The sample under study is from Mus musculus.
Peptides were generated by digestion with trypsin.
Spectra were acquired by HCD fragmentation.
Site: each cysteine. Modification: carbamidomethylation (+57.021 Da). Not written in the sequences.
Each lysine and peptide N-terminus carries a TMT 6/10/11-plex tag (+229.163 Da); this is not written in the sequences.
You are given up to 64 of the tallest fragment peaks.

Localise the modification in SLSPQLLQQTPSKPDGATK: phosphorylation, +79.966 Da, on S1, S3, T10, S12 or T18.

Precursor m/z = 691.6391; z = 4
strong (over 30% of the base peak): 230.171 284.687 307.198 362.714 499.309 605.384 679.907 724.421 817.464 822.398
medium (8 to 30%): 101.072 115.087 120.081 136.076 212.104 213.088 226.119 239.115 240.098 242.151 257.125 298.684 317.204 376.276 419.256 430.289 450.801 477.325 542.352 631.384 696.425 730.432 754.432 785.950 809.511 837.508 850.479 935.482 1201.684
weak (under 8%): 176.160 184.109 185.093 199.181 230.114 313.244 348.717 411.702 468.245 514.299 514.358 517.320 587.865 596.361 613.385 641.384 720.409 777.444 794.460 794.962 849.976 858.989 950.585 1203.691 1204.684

The site is S3: SLS[+79.9663]PQLLQQTPSKPDGATK. Judged by b1 at 317.204 and b2 at 430.289, the fit is to S3 and not to S1. The signal assigned to y10++ at 730.432, b5 at 822.398 and b6 at 935.482 is compatible with S3 and not with T10. S3, not S12, is consistent with y9++ at 679.907, y10++ at 730.432 and b5 at 822.398.

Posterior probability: 99%
Interpreted peaks:
ion	m/z
imm. Q	101.072
int(PS)	185.093
int(QT-H2O)	212.104
int(PD)	213.088
int(PQ)	226.119
int(QT)	230.114
cleaved tag	230.171
int(QL)	242.151
int(QQ)	257.125
b1	317.204
y1	376.276
b2	430.289
y2	477.325
b3-H3PO4	499.309
int(PSK)	542.352
y7++	587.865
b4-H3PO4	596.361
y4	605.384
y8++	631.384
y9++	679.907
y5	720.409
b5-H3PO4	724.421
y10++	730.432
int(PSKPD)	754.432
y11-NH3++	785.950
y11++	794.460
y11++ 13C	794.962
y6	817.464
b5	822.398
b6-H3PO4	837.508
y12-NH3++	849.976
b6	935.482
b7-H3PO4	950.585